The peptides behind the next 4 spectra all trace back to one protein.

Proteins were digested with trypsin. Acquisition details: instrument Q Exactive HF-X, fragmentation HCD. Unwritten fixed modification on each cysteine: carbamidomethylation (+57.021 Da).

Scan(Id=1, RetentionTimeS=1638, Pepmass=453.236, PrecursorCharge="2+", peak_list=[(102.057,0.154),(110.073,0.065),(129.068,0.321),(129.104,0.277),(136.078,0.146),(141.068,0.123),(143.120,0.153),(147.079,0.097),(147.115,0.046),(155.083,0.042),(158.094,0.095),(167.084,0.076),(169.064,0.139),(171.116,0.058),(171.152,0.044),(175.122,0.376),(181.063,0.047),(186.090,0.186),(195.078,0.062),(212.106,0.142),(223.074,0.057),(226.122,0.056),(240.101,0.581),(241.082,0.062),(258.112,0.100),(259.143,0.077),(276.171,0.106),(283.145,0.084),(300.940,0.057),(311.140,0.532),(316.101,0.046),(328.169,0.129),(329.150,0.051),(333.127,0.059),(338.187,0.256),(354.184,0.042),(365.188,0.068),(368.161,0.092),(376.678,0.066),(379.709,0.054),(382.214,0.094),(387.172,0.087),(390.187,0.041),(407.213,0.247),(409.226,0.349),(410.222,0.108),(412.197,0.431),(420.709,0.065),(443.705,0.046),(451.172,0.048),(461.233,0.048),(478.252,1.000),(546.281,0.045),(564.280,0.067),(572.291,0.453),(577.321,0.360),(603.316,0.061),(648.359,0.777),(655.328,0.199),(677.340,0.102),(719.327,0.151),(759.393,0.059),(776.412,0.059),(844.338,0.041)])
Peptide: EQAVAMTR (99%)
Peak assignments:
102.06 → a1
143.12 → int(AV-CO)
158.09 → y1-NH3
171.12 → int(AV)
175.12 → y1
240.10 → b2-H2O
241.08 → b2-NH3
258.11 → b2
259.14 → y2-NH3
276.17 → y2
311.14 → b3-H2O
329.15 → b3
379.71 → y7-H2O^2
390.19 → y3-NH3
407.21 → y3
478.25 → y4
577.32 → y5
648.36 → y6
759.39 → y7-NH3
Another precursor seems to contribute: ANM(ox)YAYR, 2+, precursor 452.71. Ions: b2 186.09, b3 333.13, y2 338.19, y3 409.23, y4 572.29, y5 719.33

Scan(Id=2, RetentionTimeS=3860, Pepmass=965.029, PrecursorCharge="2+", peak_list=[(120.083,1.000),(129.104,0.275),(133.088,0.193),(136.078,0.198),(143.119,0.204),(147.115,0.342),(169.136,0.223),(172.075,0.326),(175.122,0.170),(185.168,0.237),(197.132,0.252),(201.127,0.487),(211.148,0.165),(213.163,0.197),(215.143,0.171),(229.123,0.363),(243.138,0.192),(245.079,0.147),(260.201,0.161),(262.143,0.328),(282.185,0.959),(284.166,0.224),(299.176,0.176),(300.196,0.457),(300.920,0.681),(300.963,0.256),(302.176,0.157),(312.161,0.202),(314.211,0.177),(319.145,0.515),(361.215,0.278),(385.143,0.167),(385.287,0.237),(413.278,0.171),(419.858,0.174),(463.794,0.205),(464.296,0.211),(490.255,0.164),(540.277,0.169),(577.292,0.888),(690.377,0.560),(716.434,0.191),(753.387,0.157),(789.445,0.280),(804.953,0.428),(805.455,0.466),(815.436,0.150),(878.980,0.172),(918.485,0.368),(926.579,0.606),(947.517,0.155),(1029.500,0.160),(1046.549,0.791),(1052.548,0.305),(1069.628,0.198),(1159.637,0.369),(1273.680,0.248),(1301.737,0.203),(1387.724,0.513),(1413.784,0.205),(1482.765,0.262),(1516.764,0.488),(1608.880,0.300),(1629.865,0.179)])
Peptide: VSLLENNIQEVISEVDK (99%)
Peak assignments:
129.10 → y1-H2O
147.12 → y1
262.14 → y2
282.19 → b3-H2O
300.20 → b3
314.21 → int(SLL)
361.22 → y3
385.29 → a4
413.28 → b4
490.26 → y4
577.29 → y5
690.38 → y6
753.39 → b7-NH3
789.45 → y7
815.44 → y14^2
918.49 → y8
1046.55 → y9
1159.64 → y10
1273.68 → y11
1387.72 → y12
1516.76 → y13
1629.87 → y14

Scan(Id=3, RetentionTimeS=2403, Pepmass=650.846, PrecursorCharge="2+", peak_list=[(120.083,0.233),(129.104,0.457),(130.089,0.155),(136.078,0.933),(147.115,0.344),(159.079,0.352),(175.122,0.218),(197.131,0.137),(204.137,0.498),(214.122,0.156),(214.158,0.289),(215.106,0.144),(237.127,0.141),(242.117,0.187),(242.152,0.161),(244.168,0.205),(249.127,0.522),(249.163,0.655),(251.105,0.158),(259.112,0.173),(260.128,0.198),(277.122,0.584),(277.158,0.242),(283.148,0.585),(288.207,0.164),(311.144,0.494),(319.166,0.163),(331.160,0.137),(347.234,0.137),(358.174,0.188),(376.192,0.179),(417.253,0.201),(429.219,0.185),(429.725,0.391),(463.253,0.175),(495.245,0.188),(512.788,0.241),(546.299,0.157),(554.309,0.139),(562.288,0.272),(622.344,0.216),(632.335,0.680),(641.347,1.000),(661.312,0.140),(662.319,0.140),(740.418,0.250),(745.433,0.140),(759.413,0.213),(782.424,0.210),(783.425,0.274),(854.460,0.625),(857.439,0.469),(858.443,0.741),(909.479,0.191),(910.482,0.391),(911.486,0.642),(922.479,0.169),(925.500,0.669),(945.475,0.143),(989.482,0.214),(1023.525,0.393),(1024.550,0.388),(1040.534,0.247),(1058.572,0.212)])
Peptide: EFVANVSHELR (99%)
Peak assignments:
120.08 → imm F
175.12 → y1
249.13 → a2
259.11 → b2-H2O
277.12 → b2
288.21 → y2
376.19 → b3
417.25 → y3
429.22 → b4-H2O
463.25 → y8^2
512.79 → y9^2
554.31 → y4
641.35 → y5
740.42 → y6
854.46 → y7
925.50 → y8

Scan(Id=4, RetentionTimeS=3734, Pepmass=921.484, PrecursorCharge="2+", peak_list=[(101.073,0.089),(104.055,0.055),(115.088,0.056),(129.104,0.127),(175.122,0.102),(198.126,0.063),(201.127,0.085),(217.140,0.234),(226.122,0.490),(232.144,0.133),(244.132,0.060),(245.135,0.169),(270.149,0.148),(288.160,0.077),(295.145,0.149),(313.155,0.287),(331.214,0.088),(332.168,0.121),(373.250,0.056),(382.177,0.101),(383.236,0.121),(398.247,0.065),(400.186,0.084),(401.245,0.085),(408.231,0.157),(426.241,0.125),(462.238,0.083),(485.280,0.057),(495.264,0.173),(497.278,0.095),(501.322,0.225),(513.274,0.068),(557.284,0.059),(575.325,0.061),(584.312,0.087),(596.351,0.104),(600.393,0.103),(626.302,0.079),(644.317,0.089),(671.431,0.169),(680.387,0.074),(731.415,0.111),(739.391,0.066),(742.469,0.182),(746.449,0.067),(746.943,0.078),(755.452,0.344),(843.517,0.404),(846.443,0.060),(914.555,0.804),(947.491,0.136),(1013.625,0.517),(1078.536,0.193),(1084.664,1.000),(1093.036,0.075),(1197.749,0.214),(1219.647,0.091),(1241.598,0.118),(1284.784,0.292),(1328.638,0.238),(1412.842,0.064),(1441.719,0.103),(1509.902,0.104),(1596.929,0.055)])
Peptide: LSSILSYMTDGVIATDR (99%)
Peak assignments:
104.06 → imm M
175.12 → y1
201.13 → b2
270.15 → b3-H2O
288.16 → b3
373.25 → a4
383.24 → b4-H2O
401.25 → b4
462.24 → y4
575.33 → y5
731.42 → y7
846.44 → y8
947.49 → y9
1078.54 → y10
1241.60 → y11
1328.64 → y12
1441.72 → y13
Another precursor seems to contribute: MISPQSIAVATAAVGLVGR, 2+, precursor 921.03. Ions: y2 232.14, b2 245.14, y3 331.21, b3 332.17, y5 501.32, b5 557.28, y6 600.39, b6 644.32, y7 671.43, y8 742.47, y9 843.52, y10 914.56, y11 1013.63, y12 1084.66, y13 1197.75, y14 1284.78, y15 1412.84, y16 1509.90, y17 1596.93

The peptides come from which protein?
histidine kinase (walK, A0A1D2K437, Brochothrix thermosphacta).

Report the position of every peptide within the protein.
VSLLENNIQEVISEVDK (53-69), EQAVAMTR (224-231), LSSILSYMTDGVIATDR (274-290), EFVANVSHELR (388-398).

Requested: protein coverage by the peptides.
The peptides cover 53 of the 619 residues, i.e. 9%.